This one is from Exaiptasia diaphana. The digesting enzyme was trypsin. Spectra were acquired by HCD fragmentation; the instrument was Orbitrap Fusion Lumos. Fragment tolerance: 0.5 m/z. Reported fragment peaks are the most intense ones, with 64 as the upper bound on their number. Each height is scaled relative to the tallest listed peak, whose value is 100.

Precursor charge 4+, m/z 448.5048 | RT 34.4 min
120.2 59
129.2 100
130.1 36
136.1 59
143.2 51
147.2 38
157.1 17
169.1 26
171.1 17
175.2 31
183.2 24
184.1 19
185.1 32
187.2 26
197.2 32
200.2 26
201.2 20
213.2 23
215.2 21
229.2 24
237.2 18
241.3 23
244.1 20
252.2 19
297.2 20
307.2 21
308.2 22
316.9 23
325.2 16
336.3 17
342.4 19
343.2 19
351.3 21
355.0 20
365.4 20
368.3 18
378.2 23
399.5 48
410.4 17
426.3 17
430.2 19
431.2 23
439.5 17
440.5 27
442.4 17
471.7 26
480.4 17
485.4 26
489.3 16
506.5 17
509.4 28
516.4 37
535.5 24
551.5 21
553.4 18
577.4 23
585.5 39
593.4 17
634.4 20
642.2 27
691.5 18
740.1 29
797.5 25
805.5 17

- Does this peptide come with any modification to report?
  Yes, the peptide has carbamidomethylation on C16.

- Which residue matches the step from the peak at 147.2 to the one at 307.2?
  The match is cysteine (C) with carbamidomethylation: gap 160.0, residue mass 160.0.

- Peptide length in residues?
  It contains 17 residues.

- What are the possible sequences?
  1. LAKPVLGGLHDIAQAC(+57.02)K: secure, 99%

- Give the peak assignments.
  y1-H2O 129.2
y1 147.2
a2 or b3++ 157.1
b2 185.1
y2 307.2
y3 378.2
b4 410.4
y8++ 471.7
b5 509.4
b11++ 551.5
y5 577.4
y11++ 585.5
y13++ 691.5
y14++ 740.1
y7 805.5

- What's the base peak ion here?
  The signal at m/z 129.2 is annotated y1-H2O: the last residue (K), charge 1+ after loss of water.